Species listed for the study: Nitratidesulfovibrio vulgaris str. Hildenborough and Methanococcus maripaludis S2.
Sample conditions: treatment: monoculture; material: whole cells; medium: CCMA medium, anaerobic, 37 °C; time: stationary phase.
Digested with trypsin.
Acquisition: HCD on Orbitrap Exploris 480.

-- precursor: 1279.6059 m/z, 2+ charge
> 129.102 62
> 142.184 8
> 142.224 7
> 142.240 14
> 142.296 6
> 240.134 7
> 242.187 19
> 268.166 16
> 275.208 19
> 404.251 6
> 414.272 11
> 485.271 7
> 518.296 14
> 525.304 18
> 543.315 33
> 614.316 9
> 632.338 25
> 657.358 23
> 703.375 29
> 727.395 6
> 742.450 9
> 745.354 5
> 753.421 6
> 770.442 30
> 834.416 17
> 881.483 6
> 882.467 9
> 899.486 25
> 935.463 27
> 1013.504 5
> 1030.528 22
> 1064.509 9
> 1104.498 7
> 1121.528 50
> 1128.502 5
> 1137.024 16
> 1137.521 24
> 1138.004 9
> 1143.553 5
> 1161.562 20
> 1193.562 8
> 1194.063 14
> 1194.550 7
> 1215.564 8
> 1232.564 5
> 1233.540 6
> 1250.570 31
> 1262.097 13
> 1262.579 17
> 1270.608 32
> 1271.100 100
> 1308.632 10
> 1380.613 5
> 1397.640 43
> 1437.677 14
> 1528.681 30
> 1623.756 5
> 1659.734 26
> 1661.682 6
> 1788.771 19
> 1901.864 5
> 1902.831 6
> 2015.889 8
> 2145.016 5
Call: ATLKENLEMMFEGETMANNEKK, 99%
Modified residues: none
Error: +4.3 ppm
Cleavages seen: 19 of 21
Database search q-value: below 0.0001
Protein: Rubrerythrin (MMP1136, Q6LY55)
Organism: Methanococcus maripaludis
Interpreted peaks: 129.102 is y(1)-18 | 242.187 is int LK | 268.166 is b(3)-18 | 275.208 is y(2) | 404.251 is y(3) | 414.272 is b(4) | 485.271 is int LKEN | 518.296 is y(4) | 525.304 is b(5)-18 | 543.315 is b(5) | 632.338 is y(5) | 657.358 is b(6) | 703.375 is y(6) | 742.450 is a(7) | 753.421 is b(7)-17 | 770.442 is b(7) | 834.416 is y(7) | 881.483 is b(8)-18 | 882.467 is b(8)-17 | 899.486 is b(8) | 935.463 is y(8) | 1013.504 is b(9)-17 | 1030.528 is b(9) | 1064.509 is y(9) | 1104.498 is y(10)-17 | 1121.528 is y(10) | 1128.502 is y(19)-17^2 | 1137.024 is y(19)^2 | 1137.521 is y(19)^2 13C | 1143.553 is b(10)-18 | 1161.562 is b(10) | 1193.562 is y(20)^2 | 1194.063 is y(20)^2 13C | 1232.564 is y(11)-18 | 1233.540 is y(11)-17 | 1250.570 is y(11) | 1270.608 is precursor-18^2 | 1271.100 is precursor-17^2 | 1308.632 is b(11) | 1380.613 is y(12)-17 | 1397.640 is y(12) | 1437.677 is b(12) | 1528.681 is y(13) | 1623.756 is b(14) | 1659.734 is y(14) | 1788.771 is y(15) | 1901.864 is y(16) | 2015.889 is y(17)